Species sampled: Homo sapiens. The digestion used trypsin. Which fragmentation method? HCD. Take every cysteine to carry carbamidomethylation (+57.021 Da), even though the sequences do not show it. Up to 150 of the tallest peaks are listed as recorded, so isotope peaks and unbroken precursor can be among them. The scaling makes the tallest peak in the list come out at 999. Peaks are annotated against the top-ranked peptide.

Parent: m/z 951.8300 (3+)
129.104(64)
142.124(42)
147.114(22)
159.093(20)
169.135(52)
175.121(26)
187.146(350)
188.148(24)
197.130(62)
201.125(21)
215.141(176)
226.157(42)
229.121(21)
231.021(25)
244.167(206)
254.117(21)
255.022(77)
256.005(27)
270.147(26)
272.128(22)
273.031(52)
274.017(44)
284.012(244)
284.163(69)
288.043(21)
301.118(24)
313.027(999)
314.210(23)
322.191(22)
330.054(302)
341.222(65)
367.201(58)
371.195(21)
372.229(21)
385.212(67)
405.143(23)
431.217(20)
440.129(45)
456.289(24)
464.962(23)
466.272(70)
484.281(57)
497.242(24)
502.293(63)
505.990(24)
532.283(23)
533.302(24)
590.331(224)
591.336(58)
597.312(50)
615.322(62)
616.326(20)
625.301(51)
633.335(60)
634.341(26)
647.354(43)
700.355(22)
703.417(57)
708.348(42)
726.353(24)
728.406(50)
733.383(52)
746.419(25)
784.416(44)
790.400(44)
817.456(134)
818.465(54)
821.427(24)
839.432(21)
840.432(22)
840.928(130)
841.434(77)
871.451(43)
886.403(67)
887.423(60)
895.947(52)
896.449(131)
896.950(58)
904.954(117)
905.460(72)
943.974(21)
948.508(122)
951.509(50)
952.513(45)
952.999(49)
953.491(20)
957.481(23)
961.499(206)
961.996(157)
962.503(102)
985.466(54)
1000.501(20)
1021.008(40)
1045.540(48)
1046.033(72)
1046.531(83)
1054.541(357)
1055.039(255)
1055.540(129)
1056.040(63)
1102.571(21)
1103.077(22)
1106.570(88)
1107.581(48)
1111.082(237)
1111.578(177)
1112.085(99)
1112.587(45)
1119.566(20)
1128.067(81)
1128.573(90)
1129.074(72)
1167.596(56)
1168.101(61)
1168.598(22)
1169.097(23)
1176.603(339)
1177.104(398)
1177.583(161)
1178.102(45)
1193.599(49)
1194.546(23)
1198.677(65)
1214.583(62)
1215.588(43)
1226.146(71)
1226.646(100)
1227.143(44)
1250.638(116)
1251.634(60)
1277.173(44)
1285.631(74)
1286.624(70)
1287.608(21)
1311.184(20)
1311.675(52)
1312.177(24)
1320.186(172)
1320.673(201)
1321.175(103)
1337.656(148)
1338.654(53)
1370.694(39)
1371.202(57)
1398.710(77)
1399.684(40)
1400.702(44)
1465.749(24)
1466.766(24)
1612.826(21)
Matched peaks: Imm-W (159.09), y1 (175.12), a2 (187.15), a2+i (188.15), b2-H2O (197.13), internal TV (201.13), b2 (215.14), b3-H2O (284.16), y3-NH3 (372.23), b4-H2O (385.21), internal MLW (431.22), b5-H2O (484.28), b5 (502.29), y5 (533.30), y6 (590.33), y6+i (591.34), y12^2 (597.31), b6-H2O (615.32), b6-H2O+i (616.33), b6 (633.34), b6+i (634.34), y7 (703.42), b7-H2O (728.41), y15^2 (733.38), b7 (746.42), y16^2 (790.40), y8 (817.46), y8+i (818.47), y17^2 (840.93), y17^2+i (841.43), y18-H2O^2 (895.95), y18-NH3^2 (896.45), y18-NH3^2+i (896.95), y18^2 (904.95), y18^2+i (905.46), y9 (948.51), y19^2 (961.50), y19^2+i (962.00), y19^2+2i (962.50), y20-H2O^2 (1045.54), y20-NH3^2 (1046.03), y20-NH3^2+i (1046.53), y20^2 (1054.54), y20^2+i (1055.04), y20^2+2i (1055.54), y20^2+3i (1056.04), y21-NH3^2 (1102.57), y21-NH3^2+i (1103.08), y11 (1106.57), y11+i (1107.58), y21^2 (1111.08), y21^2+i (1111.58), y21^2+2i (1112.09), y21^2+3i (1112.59), y22-H2O^2 (1167.60), y22-H2O^2+i (1168.10), y22-H2O^2+2i (1168.60), y22-H2O^2+3i (1169.10), y22^2 (1176.60), y22^2+i (1177.10), y12 (1193.60), y23^2 (1226.15), y23^2+i (1226.65), y23^2+2i (1227.14), y13 (1250.64), y13+i (1251.63), y25-H2O^2 (1311.18), y25-NH3^2 (1311.68), y25-NH3^2+i (1312.18), y25^2 (1320.19), y14 (1337.66), y14+i (1338.65), y26^2 (1370.69), y26^2+i (1371.20), y15 (1465.75)
Top candidate: LTSTVMLWLQTNKSGSGTMNLGGSLTR, probability 99%
Mods: none | Theoretical neutral mass: 2852.4524 Da | Source protein: F-actin-capping protein subunit beta (CAPZB, P47756) | Position in protein: 169-195 | Neutral mass: 2852.468 Da